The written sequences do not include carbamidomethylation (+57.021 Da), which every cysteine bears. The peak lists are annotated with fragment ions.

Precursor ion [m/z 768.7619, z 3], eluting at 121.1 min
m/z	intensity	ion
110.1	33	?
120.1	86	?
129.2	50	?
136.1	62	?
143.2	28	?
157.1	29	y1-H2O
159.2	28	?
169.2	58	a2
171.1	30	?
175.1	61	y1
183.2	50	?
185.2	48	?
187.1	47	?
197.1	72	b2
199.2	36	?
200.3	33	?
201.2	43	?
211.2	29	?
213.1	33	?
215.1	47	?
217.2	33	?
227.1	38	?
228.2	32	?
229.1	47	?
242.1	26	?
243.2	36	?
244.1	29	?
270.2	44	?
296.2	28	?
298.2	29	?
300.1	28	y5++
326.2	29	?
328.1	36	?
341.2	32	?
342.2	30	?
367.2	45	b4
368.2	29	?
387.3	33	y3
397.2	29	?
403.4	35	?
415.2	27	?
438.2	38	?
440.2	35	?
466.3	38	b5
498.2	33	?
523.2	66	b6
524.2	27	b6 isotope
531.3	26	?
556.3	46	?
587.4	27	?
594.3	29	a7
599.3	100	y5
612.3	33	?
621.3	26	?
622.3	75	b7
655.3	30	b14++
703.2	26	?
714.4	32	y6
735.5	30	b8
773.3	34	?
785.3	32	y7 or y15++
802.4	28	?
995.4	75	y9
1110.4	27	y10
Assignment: [+26.0157]-LGLGVGVIASMAVDPLADPDLVR
Est. probability: 90%
PTMs: an acetaldehyde adduct on the N-terminus
Error: +3.5 ppm
Bond coverage: 12 of 22
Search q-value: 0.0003
Measured neutral mass: 2303.264 Da

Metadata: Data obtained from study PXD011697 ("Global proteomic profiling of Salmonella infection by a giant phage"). The sample under study is from Salmonella phage SPN3US. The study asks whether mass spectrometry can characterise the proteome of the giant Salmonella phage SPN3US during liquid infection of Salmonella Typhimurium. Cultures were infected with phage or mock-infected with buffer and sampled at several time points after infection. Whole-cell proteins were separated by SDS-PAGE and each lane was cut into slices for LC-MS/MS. Conditions of this sample: material: cells; medium: M9CA medium with glucose. The protease used was trypsin. The instrument in this experiment was Orbitrap Fusion Lumos. Fragments were measured at unit resolution, so match them within 0.5 m/z.